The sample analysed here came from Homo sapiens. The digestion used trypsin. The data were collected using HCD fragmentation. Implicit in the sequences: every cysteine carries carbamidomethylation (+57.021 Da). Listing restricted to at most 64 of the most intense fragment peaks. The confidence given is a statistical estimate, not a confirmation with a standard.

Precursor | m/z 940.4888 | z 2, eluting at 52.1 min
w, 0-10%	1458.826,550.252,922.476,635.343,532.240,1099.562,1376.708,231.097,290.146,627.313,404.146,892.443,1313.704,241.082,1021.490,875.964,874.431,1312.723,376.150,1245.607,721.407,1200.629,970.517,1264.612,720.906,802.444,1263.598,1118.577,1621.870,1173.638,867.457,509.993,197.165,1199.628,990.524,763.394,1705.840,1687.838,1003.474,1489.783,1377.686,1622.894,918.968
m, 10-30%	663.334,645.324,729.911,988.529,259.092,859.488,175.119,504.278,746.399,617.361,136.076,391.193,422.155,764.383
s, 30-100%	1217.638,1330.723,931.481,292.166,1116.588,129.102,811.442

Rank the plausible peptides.
EEYKLTQELEILTDR (confidence 99%)

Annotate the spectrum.
136.076	imm Y
175.119	y1
231.097	a2
241.082	b2-H2O
259.092	b2
290.146	y2
292.166	int. YK
391.193	y3
404.146	b3-H2O
422.155	b3
504.278	y4
532.240	b4-H2O
550.252	b4
617.361	y5
635.343	a5
645.324	b5-H2O
663.334	b5
720.906	y12-H2O^2
721.407	y12-H2O^2 M+1
729.911	y12^2
746.399	y6
764.383	b6
802.444	y13-H2O^2
811.442	y13^2
859.488	y7
867.457	y14-NH3^2
874.431	b7-H2O
875.964	y14^2
892.443	b7
931.481	precursor-H2O^2
970.517	y8-H2O
988.529	y8
1003.474	b8-H2O
1021.490	b8
1099.562	y9-NH3
1116.588	y9
1199.628	y10-H2O
1217.638	y10
1245.607	b10-H2O
1313.704	y11-NH3
1330.723	y11
1458.826	y12
1489.783	b12
1621.870	y13
1687.838	b14-H2O
1705.840	b14

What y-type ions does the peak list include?
y1, y2, y3, y4, y5, y6, y7, y8, y9, y10, y11, y12, y13 and y14.

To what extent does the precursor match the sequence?
The mass error is +3.0 ppm, as the calculated m/z is 940.4860.

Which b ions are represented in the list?
b2, b3, b4, b5, b6, b7, b8, b12 and b14.